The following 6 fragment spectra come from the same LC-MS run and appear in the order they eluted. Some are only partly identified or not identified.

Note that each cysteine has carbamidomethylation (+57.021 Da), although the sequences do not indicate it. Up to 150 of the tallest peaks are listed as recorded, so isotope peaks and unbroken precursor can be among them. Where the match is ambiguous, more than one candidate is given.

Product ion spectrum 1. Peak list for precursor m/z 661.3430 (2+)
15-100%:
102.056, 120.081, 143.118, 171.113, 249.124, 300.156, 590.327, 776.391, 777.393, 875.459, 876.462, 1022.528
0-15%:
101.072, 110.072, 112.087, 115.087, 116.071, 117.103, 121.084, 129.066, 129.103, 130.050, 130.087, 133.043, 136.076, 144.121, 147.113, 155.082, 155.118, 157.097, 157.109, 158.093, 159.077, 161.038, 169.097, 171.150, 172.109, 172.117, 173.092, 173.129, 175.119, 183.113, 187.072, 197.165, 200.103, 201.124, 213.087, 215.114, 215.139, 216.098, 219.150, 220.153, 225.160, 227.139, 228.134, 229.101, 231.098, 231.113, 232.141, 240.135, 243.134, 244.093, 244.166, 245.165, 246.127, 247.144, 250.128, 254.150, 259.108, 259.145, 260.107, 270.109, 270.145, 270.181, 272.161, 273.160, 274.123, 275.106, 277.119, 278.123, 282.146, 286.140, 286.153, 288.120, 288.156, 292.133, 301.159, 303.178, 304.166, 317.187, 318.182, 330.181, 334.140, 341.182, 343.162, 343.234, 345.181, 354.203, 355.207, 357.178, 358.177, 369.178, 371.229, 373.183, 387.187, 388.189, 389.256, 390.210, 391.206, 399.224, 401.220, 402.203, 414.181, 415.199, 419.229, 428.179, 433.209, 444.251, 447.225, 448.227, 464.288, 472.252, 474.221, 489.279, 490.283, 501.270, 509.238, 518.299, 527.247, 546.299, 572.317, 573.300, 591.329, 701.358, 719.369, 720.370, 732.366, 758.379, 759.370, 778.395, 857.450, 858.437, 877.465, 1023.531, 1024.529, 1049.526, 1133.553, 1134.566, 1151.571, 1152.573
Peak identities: 101.07 = imm Q, 102.06 = imm E, 112.09 = imm R-NH3, 157.11 = y1-H2O, 158.09 = y1-NH3, 175.12 = y1, 215.14 = a2, 243.13 = b2, 286.15 = y2-NH3, 303.18 = y2, 373.18 = y3-NH3, 390.21 = y3, 572.32 = y5-H2O, 573.30 = y5-NH3, 590.33 = y5, 591.33 = y5+i, 701.36 = y6-H2O, 719.37 = y6, 720.37 = y6+i, 732.37 = b6
Call: IEMTKELSSQR (30%)

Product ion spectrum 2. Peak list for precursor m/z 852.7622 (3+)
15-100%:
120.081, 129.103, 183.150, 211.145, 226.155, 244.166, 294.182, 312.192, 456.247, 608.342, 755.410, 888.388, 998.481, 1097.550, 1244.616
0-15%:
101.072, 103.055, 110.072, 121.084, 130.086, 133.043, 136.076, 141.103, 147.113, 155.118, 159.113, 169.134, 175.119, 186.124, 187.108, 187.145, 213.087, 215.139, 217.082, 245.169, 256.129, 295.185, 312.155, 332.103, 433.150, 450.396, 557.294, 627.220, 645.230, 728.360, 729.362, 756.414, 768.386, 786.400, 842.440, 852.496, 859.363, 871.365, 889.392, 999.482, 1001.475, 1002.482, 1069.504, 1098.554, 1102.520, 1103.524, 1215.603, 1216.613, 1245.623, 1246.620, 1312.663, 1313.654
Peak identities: 120.08 = imm F, 121.08 = imm F+i, 129.10 = y1-H2O, 130.09 = y1-NH3, 133.04 = imm C(cam), 147.11 = y1, 159.11 = a2, 183.15 = int. PL-CO, 187.11 = b2, 187.15 = int. LT-CO, 211.15 = int. PL, 213.09 = int. PD, 215.14 = int. LT, 217.08 = int. SE, 226.16 = y2-H2O, 244.17 = y2, 245.17 = y2+i, 256.13 = b3-H2O, 294.18 = int. PLT-H2O, 295.19 = int. PLT-H2O+i, 312.16 = int. PDV, 312.19 = int. PLT, 332.10 = int. CGN, 433.15 = int. CGNT, 456.25 = y4, 557.29 = y5, 608.34 = int. PKAPDV, 728.36 = y7, 729.36 = y7+i, 768.39 = b8-H2O, 786.40 = b8, 871.37 = y8-NH3, 888.39 = y8, 889.39 = y8+i, 998.48 = b10, 999.48 = b10+i, 1001.48 = y9, 1002.48 = y9+i, 1097.55 = b11, 1098.55 = b11+i, 1102.52 = y10, 1103.52 = y10+i, 1215.60 = y11, 1216.61 = y11+i, 1244.62 = b12, 1245.62 = b12+i, 1246.62 = b12+2i, 1312.66 = y12
Call: VSSESPKAPDVFPLTICGNTPDPK (99%)
Calculated mass: 2555.2578 Da; Intensity explained: 84%; Cleavages seen: 14 of 23; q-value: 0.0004; Protein match: Immunoglobulin heavy constant mu (IGHM, H9GZQ9)

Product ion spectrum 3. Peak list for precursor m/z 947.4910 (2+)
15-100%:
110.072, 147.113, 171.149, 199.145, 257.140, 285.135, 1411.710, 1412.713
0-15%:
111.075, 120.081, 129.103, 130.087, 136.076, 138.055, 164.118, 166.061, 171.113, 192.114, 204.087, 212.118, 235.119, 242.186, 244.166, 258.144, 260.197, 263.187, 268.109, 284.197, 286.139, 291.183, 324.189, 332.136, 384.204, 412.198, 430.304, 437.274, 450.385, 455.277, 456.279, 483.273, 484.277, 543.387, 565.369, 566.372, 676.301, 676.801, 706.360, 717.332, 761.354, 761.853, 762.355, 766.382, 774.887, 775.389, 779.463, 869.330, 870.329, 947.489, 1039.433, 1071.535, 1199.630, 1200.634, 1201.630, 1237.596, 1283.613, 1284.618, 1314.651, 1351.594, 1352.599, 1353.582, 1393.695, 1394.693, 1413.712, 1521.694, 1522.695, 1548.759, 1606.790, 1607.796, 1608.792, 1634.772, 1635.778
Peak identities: 110.07 = imm H, 111.08 = imm H+i, 120.08 = imm F, 129.10 = y1-H2O, 130.09 = y1-NH3, 136.08 = imm Y, 147.11 = y1, 171.11 = int. IG, 171.15 = a2, 199.15 = b2, 235.12 = int. HP, 242.19 = y2-H2O, 257.14 = int. FH-CO, 258.14 = int. FH-CO+i, 260.20 = y2, 284.20 = int. IGL, 285.14 = int. FH, 286.14 = int. FH+i, 384.20 = int. VFH, 430.30 = y4, 455.28 = a4, 456.28 = a4+i, 483.27 = b4, 484.28 = b4+i, 543.39 = y5, 676.30 = b11²⁺, 676.80 = b11²⁺+i, 706.36 = y12²⁺, 761.35 = b13²⁺, 761.85 = b13²⁺+i, 762.36 = b13²⁺+2i, 766.38 = y13-NH3²⁺, 774.89 = y13²⁺, 775.39 = y13²⁺+i, 779.46 = y7, 947.49 = precursor²⁺, 1199.63 = y10, 1200.63 = y10+i, 1201.63 = y10+2i, 1314.65 = y11, 1351.59 = b11, 1352.60 = b11+i, 1393.70 = y12-H2O, 1394.69 = y12-H2O+i, 1411.71 = y12, 1412.71 = y12+i, 1413.71 = y12+2i, 1521.69 = b13, 1522.70 = b13+i, 1548.76 = y13, 1606.79 = a14, 1607.80 = a14+i, 1608.79 = a14+2i, 1634.77 = b14, 1635.78 = b14+i
Call: VVFHPDYQEVDIGLIK with a sodium ion in place of a proton (+21.982 Da) (unlocalised) (90%)
Protein match: Haptoglobin (LOC100067869, F6XWM5)

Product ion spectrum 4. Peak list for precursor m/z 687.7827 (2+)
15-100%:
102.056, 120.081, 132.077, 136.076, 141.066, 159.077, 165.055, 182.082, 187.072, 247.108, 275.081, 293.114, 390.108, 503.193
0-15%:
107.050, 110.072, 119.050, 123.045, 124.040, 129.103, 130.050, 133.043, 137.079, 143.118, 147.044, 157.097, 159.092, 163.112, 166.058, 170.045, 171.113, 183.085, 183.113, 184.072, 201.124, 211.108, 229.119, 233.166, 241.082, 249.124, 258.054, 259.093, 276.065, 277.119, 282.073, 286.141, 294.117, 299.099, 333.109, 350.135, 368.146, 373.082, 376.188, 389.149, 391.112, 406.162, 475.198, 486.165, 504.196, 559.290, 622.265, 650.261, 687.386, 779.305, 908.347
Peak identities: 102.06 = imm E, 120.08 = imm F, 129.10 = int. VG-CO, 133.04 = imm C(cam), 136.08 = imm Y, 137.08 = imm Y+i, 157.10 = int. VG, 159.08 = int. GE-CO, 182.08 = y1, 183.09 = y1+i, 187.07 = int. GE, 201.12 = int. DL-CO, 229.12 = int. DL, 241.08 = int. EE-H2O, 249.12 = int. FE-CO, 258.05 = b2-NH3, 259.09 = int. EE, 275.08 = b2, 276.07 = int. CD, 277.12 = int. FE, 286.14 = int. EVG, 293.11 = y2-H2O, 294.12 = y2-H2O+i, 350.14 = y3-H2O, 368.15 = y3, 373.08 = b3-NH3, 376.19 = int. DLF, 389.15 = int. CDL, 390.11 = b3, 391.11 = b3+i, 406.16 = int. FEE, 475.20 = a4, 486.17 = b4-NH3, 503.19 = b4, 504.20 = b4+i, 622.27 = a5, 650.26 = b5, 779.31 = b6, 908.35 = b7
Call: NCDLFEEVGEY (99%)
Calculated mass: 1373.5445 Da; Intensity explained: 74%; Cleavages seen: 8 of 10; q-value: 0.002; Protein match: Albumin (ALB, P35747)

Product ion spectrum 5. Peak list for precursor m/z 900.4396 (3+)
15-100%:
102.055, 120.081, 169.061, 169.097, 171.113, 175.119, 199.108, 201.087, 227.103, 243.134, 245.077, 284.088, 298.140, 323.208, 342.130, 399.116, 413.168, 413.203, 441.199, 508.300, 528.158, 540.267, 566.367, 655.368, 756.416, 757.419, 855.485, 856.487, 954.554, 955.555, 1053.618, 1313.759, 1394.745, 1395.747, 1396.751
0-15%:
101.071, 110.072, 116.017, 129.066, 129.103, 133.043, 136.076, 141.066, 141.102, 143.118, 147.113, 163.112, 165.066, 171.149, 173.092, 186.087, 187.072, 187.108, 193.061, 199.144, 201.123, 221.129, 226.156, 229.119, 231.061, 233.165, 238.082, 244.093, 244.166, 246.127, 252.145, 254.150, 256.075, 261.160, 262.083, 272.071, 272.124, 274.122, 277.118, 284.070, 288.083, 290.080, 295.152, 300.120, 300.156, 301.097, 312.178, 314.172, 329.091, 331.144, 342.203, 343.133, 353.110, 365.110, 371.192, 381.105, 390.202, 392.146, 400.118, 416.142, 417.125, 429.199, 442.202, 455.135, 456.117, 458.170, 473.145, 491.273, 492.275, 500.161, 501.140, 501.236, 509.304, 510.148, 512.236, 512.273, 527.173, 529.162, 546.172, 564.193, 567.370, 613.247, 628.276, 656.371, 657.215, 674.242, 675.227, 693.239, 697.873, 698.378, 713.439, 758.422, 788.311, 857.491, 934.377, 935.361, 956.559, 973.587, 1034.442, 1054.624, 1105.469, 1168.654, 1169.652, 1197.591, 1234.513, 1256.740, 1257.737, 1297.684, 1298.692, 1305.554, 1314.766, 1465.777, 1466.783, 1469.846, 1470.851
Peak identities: 101.07 = imm Q, 102.06 = a1, 110.07 = imm H, 120.08 = imm F, 141.10 = int. AP-CO, 143.12 = int. VA-CO, 169.06 = b2-H2O, 169.10 = int. AP, 171.11 = int. VA, 171.15 = int. VV-CO, 173.09 = int. AE-CO, 175.12 = y1, 187.07 = b2, 199.11 = int. PE-CO, 199.14 = int. VV, 201.09 = int. AE, 201.12 = int. VT, 227.10 = int. PE, 229.12 = int. EV, 231.06 = int. DD, 233.17 = int. FL-CO, 243.13 = int. LE, 244.09 = int. DQ, 245.08 = int. ED, 261.16 = int. FL, 272.12 = int. AEA, 284.09 = b3-H2O, 288.08 = int. GDD, 295.15 = y2-NH3, 298.14 = int. EAP, 300.16 = int. EVA, 312.18 = y2, 314.17 = int. DVV, 342.13 = int. PED, 342.20 = int. LEV, 343.13 = int. PED+i, 371.19 = int. VAEA, 390.20 = int. FLE, 399.12 = b4-H2O, 400.12 = b4-H2O+i, 413.17 = int. APED, 416.14 = int. GDDQ, 417.13 = b4, 429.20 = int. EVAE, 441.20 = int. PEDV, 442.20 = int. PEDV+i, 491.27 = y4-NH3, 492.28 = y4-NH3+i, 508.30 = y4, 509.30 = y4+i, 527.17 = b5-H2O, 528.16 = b5-NH3, 529.16 = b5-NH3+i, 540.27 = int. PEDVV, 655.37 = y5, 656.37 = y5+i, 674.24 = b6-H2O, 675.23 = b6-NH3, 697.87 = y12²⁺, 698.38 = y12²⁺+i, 756.42 = y6, 757.42 = y6+i, 758.42 = y6+2i, 788.31 = b7-NH3, 855.49 = y7, 856.49 = y7+i, 857.49 = y7+2i, 934.38 = b8, 954.55 = y8, 955.56 = y8+i, 956.56 = y8+2i, 1053.62 = y9, 1054.62 = y9+i, 1168.65 = y10, 1169.65 = y10+i, 1297.68 = y11, 1298.69 = y11+i, 1394.75 = y12, 1395.75 = y12+i, 1396.75 = y12+2i, 1465.78 = y13, 1466.78 = y13+i
Call: EGDDQFLEVAEAPEDVVVTFPVHR with an M+1 precursor (75%); else EGDDQ[+0.9840]FLEVAEAPEDVVVTFPVHR (10%)
The extra dalton could be deamidation or an isotope peak.
Protein match: Alpha-1-B glycoprotein (A1BG, F6VJR6)

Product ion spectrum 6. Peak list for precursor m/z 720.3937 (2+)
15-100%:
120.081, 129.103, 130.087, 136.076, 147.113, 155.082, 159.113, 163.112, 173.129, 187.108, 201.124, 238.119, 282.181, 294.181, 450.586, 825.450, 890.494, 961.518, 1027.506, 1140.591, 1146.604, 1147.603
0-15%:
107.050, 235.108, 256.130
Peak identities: 120.08 = imm F, 129.10 = y1-H2O, 130.09 = y1-NH3, 147.11 = y1, 159.11 = a2, 173.13 = int. SL-CO, 187.11 = b2, 201.12 = int. SL, 282.18 = b3-H2O, 294.18 = y2, 825.45 = y7, 1027.51 = y9, 1140.59 = y10, 1146.60 = b11, 1147.60 = b11+i
Call: VSLLSDLLPADFK and a sodium ion in place of a proton (+21.982 Da), position not fixed by the fragments (90%)

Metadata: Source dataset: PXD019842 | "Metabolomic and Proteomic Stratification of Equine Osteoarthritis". Source species: Equus caballus. Sample details: material: synovial fluid; extract: native (no depletion). The digesting enzyme was trypsin. The spectra were recorded on Q Exactive.